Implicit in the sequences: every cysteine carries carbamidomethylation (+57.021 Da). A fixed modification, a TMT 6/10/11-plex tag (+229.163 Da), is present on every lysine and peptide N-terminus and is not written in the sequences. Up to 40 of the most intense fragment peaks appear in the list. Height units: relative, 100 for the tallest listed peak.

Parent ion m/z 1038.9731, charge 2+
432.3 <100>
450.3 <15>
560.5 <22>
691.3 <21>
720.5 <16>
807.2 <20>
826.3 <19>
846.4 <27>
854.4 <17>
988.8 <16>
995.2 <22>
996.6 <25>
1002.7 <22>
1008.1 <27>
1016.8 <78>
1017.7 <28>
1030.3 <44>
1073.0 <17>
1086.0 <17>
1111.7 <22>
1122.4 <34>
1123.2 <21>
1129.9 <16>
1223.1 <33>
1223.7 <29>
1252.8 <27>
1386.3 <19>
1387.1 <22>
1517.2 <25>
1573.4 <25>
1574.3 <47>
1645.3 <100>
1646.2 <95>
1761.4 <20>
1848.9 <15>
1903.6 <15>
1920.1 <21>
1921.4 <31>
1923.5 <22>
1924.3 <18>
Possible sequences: {"SDAGMYTCVGTNMVGER": 0.90}
Molecular formula: C81[13C]4H138N23[15N]O30S3; Precursor error: +1.9 ppm; Share of listed intensity explained: 47%; Backbone bonds with an ion: 6 of 16; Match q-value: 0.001
Peak annotations:
  432.3 b2
  560.5 b4
  691.3 b5
  826.3 a6
  846.4 y8-NH3
  854.4 b6
  1030.3 prec-H2O++
  1122.4 y10
  1223.7 y11
  1386.3 y12
  1574.3 y14
  1645.3 y15
  1646.2 y15 M+1

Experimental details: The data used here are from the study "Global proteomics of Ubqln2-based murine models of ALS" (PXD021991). The study covers Homo sapiens and Mus musculus. The peptides result from digestion with trypsin. Fragmentation technique: CID. Fragment m/z values are accurate only to about 0.5.